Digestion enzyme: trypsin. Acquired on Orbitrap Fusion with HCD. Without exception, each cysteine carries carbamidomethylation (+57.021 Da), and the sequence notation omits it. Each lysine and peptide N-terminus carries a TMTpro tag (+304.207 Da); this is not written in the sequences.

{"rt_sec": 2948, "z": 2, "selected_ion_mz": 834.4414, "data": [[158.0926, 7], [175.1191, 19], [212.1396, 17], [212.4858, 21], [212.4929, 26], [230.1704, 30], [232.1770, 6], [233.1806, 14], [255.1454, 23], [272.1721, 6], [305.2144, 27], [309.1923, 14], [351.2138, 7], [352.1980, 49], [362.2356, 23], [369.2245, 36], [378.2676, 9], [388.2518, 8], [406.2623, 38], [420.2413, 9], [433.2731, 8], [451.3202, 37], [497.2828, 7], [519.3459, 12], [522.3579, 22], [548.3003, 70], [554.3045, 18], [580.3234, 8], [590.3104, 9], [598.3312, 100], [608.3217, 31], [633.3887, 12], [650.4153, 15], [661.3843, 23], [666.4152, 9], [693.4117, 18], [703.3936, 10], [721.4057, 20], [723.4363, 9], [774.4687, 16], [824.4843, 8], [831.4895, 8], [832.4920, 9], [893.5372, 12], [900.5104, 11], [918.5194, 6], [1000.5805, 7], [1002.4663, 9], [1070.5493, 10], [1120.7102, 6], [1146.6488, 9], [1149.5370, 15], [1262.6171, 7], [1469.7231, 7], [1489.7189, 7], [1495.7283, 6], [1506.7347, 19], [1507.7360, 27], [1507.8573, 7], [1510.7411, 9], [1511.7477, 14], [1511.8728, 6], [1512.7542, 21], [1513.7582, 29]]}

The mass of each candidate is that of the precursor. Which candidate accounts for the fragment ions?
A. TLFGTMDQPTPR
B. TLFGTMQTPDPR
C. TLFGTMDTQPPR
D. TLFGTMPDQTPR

Selected: C, TLFGTMDTQPPR. Matched ions (b and y): 12 for A, 10 for B, 14 for C and 10 for D.

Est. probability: 0.99
Labelled peaks: 158.0926 [y(1)-NH3+], 175.1191 [y(1)+], 255.1454 [y(2)-NH3+], 272.1721 [y(2)+], 305.2144 [cleaved tag], 351.2138 [y(3)-H2O+], 352.1980 [y(3)-NH3+], 369.2245 [y(3)+], 378.2676 [a(1)+], 406.2623 [b(1)+], 497.2828 [y(4)+], 519.3459 [b(2)+], 580.3234 [y(5)-H2O+], 598.3312 [y(5)+], 666.4152 [b(3)+], 723.4363 [b(4)+], 824.4843 [b(5)+], 1002.4663 [y(9)+], 1070.5493 [b(7)+], 1149.5370 [y(10)+], 1262.6171 [y(11)+]